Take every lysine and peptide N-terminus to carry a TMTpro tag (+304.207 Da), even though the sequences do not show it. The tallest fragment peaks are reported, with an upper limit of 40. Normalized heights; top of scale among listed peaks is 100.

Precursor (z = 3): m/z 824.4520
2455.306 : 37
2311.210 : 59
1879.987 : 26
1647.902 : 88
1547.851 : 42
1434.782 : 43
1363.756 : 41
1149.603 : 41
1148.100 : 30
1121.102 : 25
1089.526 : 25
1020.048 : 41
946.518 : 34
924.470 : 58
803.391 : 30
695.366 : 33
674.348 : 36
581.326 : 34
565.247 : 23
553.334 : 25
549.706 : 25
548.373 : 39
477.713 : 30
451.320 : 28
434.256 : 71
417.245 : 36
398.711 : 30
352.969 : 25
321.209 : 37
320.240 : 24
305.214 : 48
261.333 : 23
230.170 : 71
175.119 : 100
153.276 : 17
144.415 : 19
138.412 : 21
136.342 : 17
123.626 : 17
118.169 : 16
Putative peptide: EFNTQLAQKEQELER (confidence 0.99)
PTMs: only the fixed ones | Elemental formula: C95[13C]14H177N25[15N]4O35 | Calculated mass: 2470.3313 Da | Precursor mass error: +1.2 ppm | Matched intensity: 41% | Cleavages seen: 10 of 14 | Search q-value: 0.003 | Organism: Mus musculus | Observed mass: 2470.334 Da | Order not shown by the fragments: T4-Q5, Q8-K9, Q11-E12, L13-E14
Ion assignments: y1 175.119; y3 417.245; y5 674.348; y6 803.391; y8 1363.756; y9 1434.782; y10 1547.851; b1 434.256; b2 581.326; b3 695.366; b5 924.470; a2 553.334; whole tag 305.214

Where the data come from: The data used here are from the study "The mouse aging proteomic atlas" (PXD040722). Source species: Mus musculus. The sample: strain: C57BL/6J; genotype: wild type; mixed in run: ages 6, 15, 24 and 30 months. The protease used was trypsin. The data come from Orbitrap Fusion Lumos.